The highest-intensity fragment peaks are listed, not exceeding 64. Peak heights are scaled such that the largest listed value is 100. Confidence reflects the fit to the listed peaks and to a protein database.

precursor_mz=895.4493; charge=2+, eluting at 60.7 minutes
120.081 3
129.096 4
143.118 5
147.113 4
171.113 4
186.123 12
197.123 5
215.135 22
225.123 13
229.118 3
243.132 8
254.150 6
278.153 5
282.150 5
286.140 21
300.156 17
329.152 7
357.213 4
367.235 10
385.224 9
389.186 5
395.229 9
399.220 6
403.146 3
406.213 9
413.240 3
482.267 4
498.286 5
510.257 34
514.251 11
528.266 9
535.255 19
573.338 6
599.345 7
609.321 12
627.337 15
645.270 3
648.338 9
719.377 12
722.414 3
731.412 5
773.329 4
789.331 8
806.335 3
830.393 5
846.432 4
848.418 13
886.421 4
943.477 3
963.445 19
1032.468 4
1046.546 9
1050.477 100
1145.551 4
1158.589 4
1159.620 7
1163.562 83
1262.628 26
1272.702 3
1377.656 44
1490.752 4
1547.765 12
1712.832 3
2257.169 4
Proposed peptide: ELGLDVISDEAIEQMK
Estimated confidence: 99%
PTMs: none
Elemental formula: C76H128N18O29S
Monoisotopic mass: 1788.8815 Da
Precursor mass error: +1.4 ppm
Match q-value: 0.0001
Neutral mass: 1788.884 Da
What each peak is: y9 1050.477 | y10 1163.562 | y12 1377.656 | b5-H2O 510.257 | y11 1262.628 | internal GLD 286.140 | y8 963.445 | y4 535.255 | b3 300.156 | b6 627.337 | y7 848.418 | b2-H2O 225.123 | y6 719.377 | y14 1547.765 | b6-H2O 609.321 | b4-H2O 395.229 | y5 648.338 | b5 528.266 | y3 406.213 | b2 243.132 | y2 278.153 | internal LG-CO 143.118 | y3-NH3 389.186 | internal LG 171.113 | y1 147.113 | y9-H2O 1032.468 | y10-H2O 1145.551 | y13 1490.752 | b4 413.240 | internal SDEA 403.146 | b7-H2O 722.414 | internal LD 229.118

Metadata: Digestion enzyme: trypsin.